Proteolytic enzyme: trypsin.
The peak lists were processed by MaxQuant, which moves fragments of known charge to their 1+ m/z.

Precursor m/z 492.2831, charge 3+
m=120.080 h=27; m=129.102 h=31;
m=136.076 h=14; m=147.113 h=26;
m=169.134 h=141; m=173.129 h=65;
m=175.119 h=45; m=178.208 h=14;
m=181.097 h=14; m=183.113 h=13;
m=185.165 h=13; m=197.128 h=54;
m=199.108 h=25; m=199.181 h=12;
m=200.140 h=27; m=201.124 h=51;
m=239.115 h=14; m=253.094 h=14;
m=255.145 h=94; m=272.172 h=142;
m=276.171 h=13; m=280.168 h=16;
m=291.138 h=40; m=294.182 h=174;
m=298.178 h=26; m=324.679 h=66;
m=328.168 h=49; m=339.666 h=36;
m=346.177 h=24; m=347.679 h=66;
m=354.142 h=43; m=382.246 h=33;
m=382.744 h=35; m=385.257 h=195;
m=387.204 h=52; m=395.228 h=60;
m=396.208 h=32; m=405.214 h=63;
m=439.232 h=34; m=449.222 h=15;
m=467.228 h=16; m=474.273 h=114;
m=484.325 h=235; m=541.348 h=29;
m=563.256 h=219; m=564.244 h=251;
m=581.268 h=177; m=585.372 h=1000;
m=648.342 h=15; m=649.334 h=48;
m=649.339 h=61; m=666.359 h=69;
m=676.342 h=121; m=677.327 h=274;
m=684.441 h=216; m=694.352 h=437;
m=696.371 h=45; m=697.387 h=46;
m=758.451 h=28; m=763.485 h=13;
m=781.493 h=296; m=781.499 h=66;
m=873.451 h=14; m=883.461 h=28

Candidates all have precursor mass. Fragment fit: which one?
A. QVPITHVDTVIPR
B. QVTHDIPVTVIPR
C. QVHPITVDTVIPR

Candidate B.

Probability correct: 99%
Assignments:
169.134,int. PV-CO
173.129,int. VT-CO
175.119,y1+
183.113,int. VT-H2O
197.128,int. PV
200.140,a2+
201.124,int. VT
239.115,int. TH
253.094,int. HD
255.145,y2-NH3+
272.172,y2+
280.168,int. PVT-H2O
291.138,b5++
298.178,int. PVT
347.679,b6++
354.142,int. THD
382.246,y7-H2O++
385.257,y3+
387.204,b7-H2O++
396.208,b7++
467.228,int. THDI
484.325,y4+
563.256,b5-H2O+
564.244,b5-NH3+
581.268,b5+
585.372,y5+
666.359,a6+
676.342,b6-H2O+
677.327,b6-NH3+
684.441,y6+
694.352,b6+
763.485,y7-H2O+
781.493,y7+
873.451,b8-NH3+